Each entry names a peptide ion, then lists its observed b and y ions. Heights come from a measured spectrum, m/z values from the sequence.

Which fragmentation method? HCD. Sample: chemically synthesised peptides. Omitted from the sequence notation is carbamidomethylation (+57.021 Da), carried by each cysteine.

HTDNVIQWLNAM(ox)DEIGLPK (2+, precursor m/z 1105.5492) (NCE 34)
147.1128 21 y1
239.1139 29 b2
244.1656 100 y2
354.1408 8 b3
357.2496 13 y3
414.2711 14 y4
468.1837 13 b4
527.3552 8 y5
567.2521 43 b5
656.3978 9 y6
680.3362 29 b6
808.3948 26 b7
989.4972 4 y9
994.4741 17 b8
1103.5402 4 y10
1107.5582 17 b9
1216.6241 9 y11
1221.6011 7 b10
1292.6382 7 b11
1402.7035 5 y12
1530.7621 5 y13

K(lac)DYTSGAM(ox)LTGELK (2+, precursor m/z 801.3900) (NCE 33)
147.1128 65 y1
260.1969 31 y2
316.1503 100 b2
446.2609 28 y4
479.2137 49 b3
547.3086 28 y5
660.3926 12 y6
807.4280 6 y7
935.4866 13 y9
1022.5187 26 y10
1123.5664 11 y11

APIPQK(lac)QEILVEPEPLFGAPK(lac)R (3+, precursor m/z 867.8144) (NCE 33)
169.0972 5 b2
175.1190 13 y1
282.1812 9 b3
374.2110 3 y6++
375.2350 1 y2
418.2372 6 b7++
472.2878 21 y3
479.2794 21 y8++
482.7585 17 b8++
507.2926 5 b5
539.3006 5 b9++
543.3250 7 y4
543.8007 1 y9++
592.3271 7 y10++
595.8426 3 b10++
600.3464 44 y5
707.4086 8 b6
747.4148 55 y6
835.4672 10 b7
860.4988 13 y7
957.5516 82 y8
964.5098 45 b8
1077.5939 41 b9
1086.5942 9 y9
1183.6470 100 y10
1190.6780 24 b10
1289.7463 5 b11
1312.6896 15 y11
1411.7579 7 y12
1418.7889 4 b12
1524.8420 1 y13

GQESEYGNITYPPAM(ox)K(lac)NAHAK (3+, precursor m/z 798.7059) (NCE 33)
147.1128 33 y1
186.0873 47 b2
218.1499 10 y2
315.1299 10 b3
355.2088 6 y3
528.2687 12 y9++
576.7952 80 y10++
658.3268 7 y11++
1055.5303 21 y9
1152.5830 100 y10
1315.6464 12 y11
1416.6940 10 y12

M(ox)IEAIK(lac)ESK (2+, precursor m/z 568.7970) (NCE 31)
147.1128 19 y1
234.1448 59 y2
261.1267 28 b2
363.1874 19 y3
374.2160 1 y6++
390.1693 24 b3
452.2282 4 b7++
461.2065 16 b4
495.7443 2 b8++
563.3035 41 y4
676.3876 28 y5
747.4247 52 y6
876.4673 100 y7
903.4492 1 b7
989.5513 8 y8

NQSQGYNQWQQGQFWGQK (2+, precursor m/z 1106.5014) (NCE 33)
147.1128 27 y1
243.1088 100 b2
275.1714 11 y2
330.1408 15 b3
332.1928 96 y3
518.2722 68 y4
665.3406 56 y5
678.2842 10 b6
792.3271 8 b7
793.3992 13 y6
850.4206 77 y7
920.3857 8 b8
978.4792 34 y8
1106.5377 40 y9
1292.6171 39 y10
1420.6757 10 y11
1534.7186 22 y12
1754.8033 9 y14

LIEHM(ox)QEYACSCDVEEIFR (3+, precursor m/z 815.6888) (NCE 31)
175.1190 100 y1
227.1754 22 b2
322.1874 51 y2
384.6891 4 b6++
435.2714 25 y3
449.2104 72 b7++
493.2769 6 b4
530.7421 6 b8++
564.3140 47 y4
566.2606 11 b9++
640.3123 12 b5
693.3566 71 y5
768.3709 11 b6
792.4250 51 y6
897.4135 54 b7
903.3771 6 y14++
907.4520 74 y7
1060.4768 41 b8
1131.5139 42 b9
1154.5146 3 y9

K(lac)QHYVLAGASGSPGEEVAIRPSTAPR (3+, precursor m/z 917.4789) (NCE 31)
175.1190 64 y1
272.1717 13 y2
329.1819 21 b2
444.2565 5 y4
466.2408 72 b3
484.7854 5 y9++
531.2885 2 y5
534.3196 19 y10++
564.2958 3 b10++
598.8409 6 y11++
628.3413 24 y6
629.3042 39 b4
713.3597 6 b14++
728.3726 46 b5
740.3994 20 y14++
777.8810 3 b15++
784.4424 4 y7
812.4261 8 y16++
841.4567 31 b6
855.9421 26 y17++
891.4607 11 y18++
897.5265 2 y8
912.4938 33 b7
919.9714 77 y19++
955.4899 83 y20++
968.5636 2 y9
969.5153 4 b8
1012.0320 100 y21++
1040.5524 11 b9
1061.5662 99 y22++
1062.0476 80 b20++
1143.0979 61 y23++
1211.6273 61 y24++
1271.6378 1 b12
1325.7172 3 y12
1368.6907 4 b13
1966.9869 2 b19

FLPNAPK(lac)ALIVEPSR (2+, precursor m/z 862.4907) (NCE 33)
175.1190 11 y1
261.1598 3 b2
358.2125 1 b3
359.2037 19 y3
488.2463 11 y4
543.2925 2 b5
587.3148 14 y5
591.3481 36 y10++
626.8666 6 y11++
700.3988 16 y6
732.4145 22 y13++
813.4828 17 y7
884.5200 24 y8
1084.6361 9 y9
1181.6888 100 y10
1252.7260 20 y11
1366.7689 10 y12
1463.8217 18 y13

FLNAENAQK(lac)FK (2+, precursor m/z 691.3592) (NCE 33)
147.1128 20 y1
261.1598 53 b2
294.1812 21 y2
375.2027 32 b3
446.2398 8 b4
494.2973 45 y3
622.3559 24 y4
693.3930 35 y5
807.4359 59 y6
936.4785 50 y7
1007.5156 50 y8
1121.5586 100 y9
1234.6426 6 y10

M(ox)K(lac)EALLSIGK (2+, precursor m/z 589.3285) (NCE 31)
147.1128 78 y1
204.1343 100 y2
317.2183 43 y3
331.1649 2 b5++
348.1588 44 b2
404.2504 70 y4
477.2014 29 b3
515.8108 4 y9++
517.3344 16 y5
548.2385 24 b4
630.4185 27 y6
661.3225 12 b5
701.4556 65 y7
774.4066 10 b6
830.4982 92 y8
861.4387 11 b7
974.5227 9 b8
1030.6143 2 y9

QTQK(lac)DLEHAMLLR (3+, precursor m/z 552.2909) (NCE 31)
175.1190 100 y1
230.1135 14 b2
266.6674 2 y4++
279.6477 2 b4++
288.2030 23 y2
358.1721 2 b3
370.7154 75 y6++
401.2871 16 y3
435.2367 4 y7++
458.2245 5 b7++
491.7787 18 y8++
549.2922 37 y9++
562.2725 5 b9++
603.3647 48 y5
649.3503 26 y10++
740.4236 21 y6
786.3992 3 b6
869.4662 29 y7
982.5502 7 y8
1097.5771 2 y9
1123.5378 2 b9

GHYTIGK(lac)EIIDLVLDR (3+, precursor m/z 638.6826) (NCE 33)
175.1190 46 y1
195.0876 15 b2
290.1459 11 y2
358.1510 15 b3
403.2299 34 y3
415.2138 7 b7++
459.1987 14 b4
479.7351 14 b8++
502.2984 43 y4
572.2827 12 b5
615.3824 51 y5
629.3042 11 b6
650.3326 4 b11++
730.4094 100 y6
829.4203 23 b7
843.4935 74 y7
956.5775 25 y8
958.4629 64 b8
1071.5469 23 b9
1085.6201 12 y9
1299.6580 7 b11